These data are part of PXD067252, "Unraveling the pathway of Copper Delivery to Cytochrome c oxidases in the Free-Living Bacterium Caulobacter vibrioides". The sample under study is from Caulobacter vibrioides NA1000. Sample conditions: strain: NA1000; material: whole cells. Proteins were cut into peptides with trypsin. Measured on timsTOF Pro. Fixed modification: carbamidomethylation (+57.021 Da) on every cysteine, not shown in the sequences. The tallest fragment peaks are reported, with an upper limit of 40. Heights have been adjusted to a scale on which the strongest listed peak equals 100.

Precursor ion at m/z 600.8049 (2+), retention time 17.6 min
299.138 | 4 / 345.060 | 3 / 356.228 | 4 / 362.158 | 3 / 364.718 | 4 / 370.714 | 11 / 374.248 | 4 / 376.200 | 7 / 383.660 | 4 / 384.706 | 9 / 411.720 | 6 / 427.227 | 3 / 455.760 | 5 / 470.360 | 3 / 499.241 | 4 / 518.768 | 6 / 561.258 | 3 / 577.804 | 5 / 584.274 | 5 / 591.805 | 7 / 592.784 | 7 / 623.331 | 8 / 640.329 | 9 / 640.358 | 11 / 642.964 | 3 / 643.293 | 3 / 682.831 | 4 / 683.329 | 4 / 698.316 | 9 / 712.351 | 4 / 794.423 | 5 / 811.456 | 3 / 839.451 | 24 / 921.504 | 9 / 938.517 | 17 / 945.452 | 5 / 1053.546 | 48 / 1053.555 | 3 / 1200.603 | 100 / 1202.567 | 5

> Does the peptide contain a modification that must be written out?
No, nothing to report.

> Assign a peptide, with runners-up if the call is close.
KQVFHQAVDE, high

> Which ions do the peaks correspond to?
1200.60 = precursor; 1053.55 = b9; 839.45 = b7; 938.52 = b8; 640.36 = b5; 384.71 = b6²⁺; 921.50 = b8-NH3; 698.32 = y6; 623.33 = b5-NH3; 591.81 = precursor-H2O²⁺; 376.20 = b6-NH3²⁺; 411.72 = b7-NH3²⁺; 518.77 = b9-NH3²⁺; 356.23 = b3; 811.46 = a7; 561.26 = y5; 362.16 = y3